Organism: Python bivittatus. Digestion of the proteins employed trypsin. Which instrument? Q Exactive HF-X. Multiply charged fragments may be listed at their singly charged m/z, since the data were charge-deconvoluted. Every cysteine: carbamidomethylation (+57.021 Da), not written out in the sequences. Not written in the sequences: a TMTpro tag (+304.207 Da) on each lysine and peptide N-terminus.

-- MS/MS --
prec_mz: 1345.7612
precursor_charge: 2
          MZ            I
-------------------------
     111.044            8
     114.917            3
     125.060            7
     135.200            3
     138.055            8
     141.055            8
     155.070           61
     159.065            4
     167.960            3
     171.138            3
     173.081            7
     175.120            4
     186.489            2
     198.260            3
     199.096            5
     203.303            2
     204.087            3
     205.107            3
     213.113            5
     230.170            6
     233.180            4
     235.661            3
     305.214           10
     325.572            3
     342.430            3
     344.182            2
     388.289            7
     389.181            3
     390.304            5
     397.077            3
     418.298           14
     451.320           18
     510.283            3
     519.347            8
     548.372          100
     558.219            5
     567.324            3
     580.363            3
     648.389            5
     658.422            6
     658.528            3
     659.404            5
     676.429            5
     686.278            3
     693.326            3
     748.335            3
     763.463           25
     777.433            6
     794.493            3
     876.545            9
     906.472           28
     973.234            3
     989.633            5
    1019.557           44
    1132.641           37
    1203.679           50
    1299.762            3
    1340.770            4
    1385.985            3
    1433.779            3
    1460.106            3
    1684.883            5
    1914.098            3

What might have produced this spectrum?
LTEEELLAFTSYLLSQPK 0.99

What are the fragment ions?
305.214: intact tag, 390.304: a1, 418.298: b1, 451.320: y1, 519.347: b2, 548.372: y2, 648.389: b3, 658.422: y3-18, 659.404: y3-17, 676.429: y3, 763.463: y4, 777.433: b4, 876.545: y5, 906.472: b5, 989.633: y6, 1019.557: b6, 1132.641: b7, 1203.679: b8, 1340.770: y9, 1433.779: b10-18, 1914.098: y14

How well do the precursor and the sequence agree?
Theory gives m/z 1345.7610; the error is then +0.1 ppm.

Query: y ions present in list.
y1, y2, y3, y4, y5, y6, y9 and y14.

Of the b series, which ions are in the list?
b1, b2, b3, b4, b5, b6, b7 and b8.